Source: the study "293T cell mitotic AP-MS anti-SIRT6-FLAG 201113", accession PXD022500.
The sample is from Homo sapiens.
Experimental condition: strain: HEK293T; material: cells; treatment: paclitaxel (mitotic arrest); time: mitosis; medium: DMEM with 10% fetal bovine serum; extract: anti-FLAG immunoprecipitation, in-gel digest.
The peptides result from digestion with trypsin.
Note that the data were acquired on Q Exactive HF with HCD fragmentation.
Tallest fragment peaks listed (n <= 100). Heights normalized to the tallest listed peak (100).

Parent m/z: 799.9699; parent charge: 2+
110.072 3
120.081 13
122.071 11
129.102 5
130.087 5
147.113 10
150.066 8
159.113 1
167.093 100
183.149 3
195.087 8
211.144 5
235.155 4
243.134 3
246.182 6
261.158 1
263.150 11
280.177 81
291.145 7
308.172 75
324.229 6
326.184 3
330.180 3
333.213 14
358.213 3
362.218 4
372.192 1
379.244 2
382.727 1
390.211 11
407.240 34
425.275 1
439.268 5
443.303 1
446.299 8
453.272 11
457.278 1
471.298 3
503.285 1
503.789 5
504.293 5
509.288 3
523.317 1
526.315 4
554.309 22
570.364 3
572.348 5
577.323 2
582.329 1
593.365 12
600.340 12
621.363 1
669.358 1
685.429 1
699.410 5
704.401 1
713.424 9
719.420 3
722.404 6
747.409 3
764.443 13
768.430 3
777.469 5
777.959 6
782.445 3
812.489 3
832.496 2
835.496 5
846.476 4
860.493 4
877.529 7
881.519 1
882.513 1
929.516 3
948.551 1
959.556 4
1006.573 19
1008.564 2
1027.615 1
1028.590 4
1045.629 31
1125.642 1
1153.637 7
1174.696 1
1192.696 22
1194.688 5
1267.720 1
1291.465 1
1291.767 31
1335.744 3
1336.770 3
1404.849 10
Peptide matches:
1. H(cam)LVFPLLEFLSVK | 70%
2. (cam)-HLVFPLLEFLSVK | 20%
The peaks do not settle the modification site.
Source protein: Eukaryotic translation initiation factor 3 subunit E (EIF3E, P60228) | Residues: 17-29 | Organism: Homo sapiens
Explained peaks, assuming the first:
immonium H	110.07
immonium F	120.08
y1-H2O	129.10
y1-NH3	130.09
y1	147.11
a1	167.09
internal PL-CO	183.15
internal PL	211.14
internal LE	243.13
y2	246.18
internal FL	261.16
a2	280.18
b2	308.17
internal PLL	324.23
y3	333.21
internal FPL	358.21
a3	379.24
b6++	382.73
b3	407.24
b7++	439.27
y4	446.30
internal PLLE	453.27
internal LVFP	457.28
internal FPLL	471.30
internal LLEF	503.29
b8++	503.79
b8++ isotope	504.29
y9++	523.32
a4	526.32
b4	554.31
b9++	577.32
y5	593.37
internal PLLEF	600.34
y6-H2O	704.40
internal PLLEFL	713.42
y6	722.40
b6	764.44
y7	835.50
b7	877.53
b8	1006.57
y9-H2O	1027.62
y9	1045.63
a9	1125.64
b9	1153.64
y10-H2O	1174.70
y10	1192.70
y11	1291.77
b11-H2O	1335.74
y12	1404.85